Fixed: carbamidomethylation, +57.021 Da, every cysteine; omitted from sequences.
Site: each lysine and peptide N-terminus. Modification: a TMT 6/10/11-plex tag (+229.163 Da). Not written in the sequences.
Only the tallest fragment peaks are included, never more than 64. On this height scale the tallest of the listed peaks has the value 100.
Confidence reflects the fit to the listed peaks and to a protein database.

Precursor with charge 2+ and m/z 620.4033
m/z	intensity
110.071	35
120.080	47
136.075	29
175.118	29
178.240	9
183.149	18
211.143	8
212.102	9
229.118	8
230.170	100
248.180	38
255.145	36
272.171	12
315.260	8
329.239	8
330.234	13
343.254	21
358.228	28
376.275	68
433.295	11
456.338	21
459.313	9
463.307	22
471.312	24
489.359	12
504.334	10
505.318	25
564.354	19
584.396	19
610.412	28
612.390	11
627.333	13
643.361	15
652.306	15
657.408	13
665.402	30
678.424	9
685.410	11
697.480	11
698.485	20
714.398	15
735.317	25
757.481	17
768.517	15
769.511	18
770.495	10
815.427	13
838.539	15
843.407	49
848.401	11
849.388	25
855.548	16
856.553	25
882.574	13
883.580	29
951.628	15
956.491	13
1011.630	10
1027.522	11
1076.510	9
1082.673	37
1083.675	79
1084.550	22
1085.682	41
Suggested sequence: QLLLASLPR [0.99]
Modifications: only the fixed ones | Precursor error: +0.6 ppm | Cleavages seen: 8 of 8 | Stretches of unproven order: none
Peaks accounted for: 175.12 = y1, 230.17 = whole tag, 255.15 = y2-NH3, 272.17 = y2, 330.23 = a1, 358.23 = b1, 471.31 = b2, 584.40 = b3, 697.48 = b4, 768.52 = b5, 855.55 = b6, 882.57 = y8

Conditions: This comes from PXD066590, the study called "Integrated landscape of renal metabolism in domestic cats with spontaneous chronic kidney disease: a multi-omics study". The sample is from Felis catus. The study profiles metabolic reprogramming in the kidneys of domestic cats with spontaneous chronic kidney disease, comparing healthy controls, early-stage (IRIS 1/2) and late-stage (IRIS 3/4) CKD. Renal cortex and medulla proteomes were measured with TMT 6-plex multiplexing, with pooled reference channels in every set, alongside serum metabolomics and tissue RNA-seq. Conditions of this sample: material: kidney cortex. The proteins were cleaved with trypsin. Instrument = Orbitrap Fusion Lumos.